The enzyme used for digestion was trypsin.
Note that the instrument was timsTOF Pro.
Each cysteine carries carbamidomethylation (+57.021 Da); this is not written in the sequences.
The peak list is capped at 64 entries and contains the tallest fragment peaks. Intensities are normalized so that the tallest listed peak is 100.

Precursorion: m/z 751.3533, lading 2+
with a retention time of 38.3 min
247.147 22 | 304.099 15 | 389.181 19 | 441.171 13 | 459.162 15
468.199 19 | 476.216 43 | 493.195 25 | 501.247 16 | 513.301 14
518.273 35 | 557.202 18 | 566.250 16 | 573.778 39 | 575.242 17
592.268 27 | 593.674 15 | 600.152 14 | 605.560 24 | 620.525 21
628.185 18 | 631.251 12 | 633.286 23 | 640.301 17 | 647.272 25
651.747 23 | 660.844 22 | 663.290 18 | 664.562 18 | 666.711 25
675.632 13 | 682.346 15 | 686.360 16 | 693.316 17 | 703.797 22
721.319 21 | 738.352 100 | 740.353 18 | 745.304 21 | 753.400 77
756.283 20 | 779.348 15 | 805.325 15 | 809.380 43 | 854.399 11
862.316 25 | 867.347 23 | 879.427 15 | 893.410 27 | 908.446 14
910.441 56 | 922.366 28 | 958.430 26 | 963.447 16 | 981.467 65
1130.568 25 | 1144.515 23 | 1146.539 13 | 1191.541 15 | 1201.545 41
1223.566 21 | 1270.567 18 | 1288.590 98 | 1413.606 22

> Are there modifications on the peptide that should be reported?
None to report.

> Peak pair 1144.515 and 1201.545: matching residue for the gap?
With a residue mass of 57.021, glycine (G) matches the gap of 57.030.

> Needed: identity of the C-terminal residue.
K, lysine.

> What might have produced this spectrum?
VNSGYATAGYWQGK, near certain

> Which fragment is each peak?
  518.273 y4
  738.352 y6
  809.380 y7
  910.441 y8
  981.467 y9
  1144.515 y10
  1201.545 y11
  1288.590 y12
  592.268 b6
  693.316 b7
  501.247 y4-NH3
  721.319 y6-NH3
  893.410 y8-NH3
  963.447 y9-H2O
  1270.567 y12-H2O
  575.242 b6-NH3

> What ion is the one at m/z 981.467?
For m/z 981.467, the assignment is y9: the last 9 residues (ATAGYWQGK), charge 1+.

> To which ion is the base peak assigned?
The m/z 738.352 peak is y6, meaning the last 6 residues (GYWQGK), charge 1+.

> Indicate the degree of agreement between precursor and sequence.
m/z (calc) = 751.3571; error = -5.1 ppm.

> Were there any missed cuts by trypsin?
None.